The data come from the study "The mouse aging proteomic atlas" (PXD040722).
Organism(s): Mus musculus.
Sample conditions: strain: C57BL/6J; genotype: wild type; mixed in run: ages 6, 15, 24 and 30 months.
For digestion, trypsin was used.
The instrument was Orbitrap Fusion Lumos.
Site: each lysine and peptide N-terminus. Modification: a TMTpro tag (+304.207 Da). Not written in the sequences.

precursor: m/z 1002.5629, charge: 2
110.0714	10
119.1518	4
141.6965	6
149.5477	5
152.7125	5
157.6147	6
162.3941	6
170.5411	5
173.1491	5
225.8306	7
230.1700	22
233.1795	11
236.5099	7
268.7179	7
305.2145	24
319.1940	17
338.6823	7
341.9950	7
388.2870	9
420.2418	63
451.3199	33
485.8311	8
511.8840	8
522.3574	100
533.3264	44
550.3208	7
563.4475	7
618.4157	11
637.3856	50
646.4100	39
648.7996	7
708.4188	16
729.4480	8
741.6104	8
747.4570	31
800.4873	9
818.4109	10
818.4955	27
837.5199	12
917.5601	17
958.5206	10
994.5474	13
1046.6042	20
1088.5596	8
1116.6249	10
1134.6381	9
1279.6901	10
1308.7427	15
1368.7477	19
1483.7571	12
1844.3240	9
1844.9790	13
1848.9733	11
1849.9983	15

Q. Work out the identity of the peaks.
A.
y1 +K: 451.3199
y2 +A: 522.3574
y3 +N(deam): 637.3856
y4 +A: 708.4188
y6 +SY: 958.5206
b1 +D: 420.2418
b2 +L: 533.3264
b3 +L: 646.4100
b4 +T: 747.4570
b5 +A: 818.4955
b6 +V: 917.5601
b7 +E: 1046.6042
b4-H2O: 729.4480
b5-H2O: 800.4873
a3: 618.4157
intact tag: 305.2145

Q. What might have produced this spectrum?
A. DLLTAVESYAN(deam)AK
Probability: 0.99
Other candidates: none close

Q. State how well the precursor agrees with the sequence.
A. With a calculated m/z of 1002.5609, the error comes to +2.0 ppm.

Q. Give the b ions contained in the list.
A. b1, b2, b3, b4, b5, b6 and b7.

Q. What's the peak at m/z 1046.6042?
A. What appears at m/z 1046.6042 is b7, namely the first 7 residues (DLLTAVE), charge 1+.

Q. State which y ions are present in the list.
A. y1, y2, y3, y4 and y6.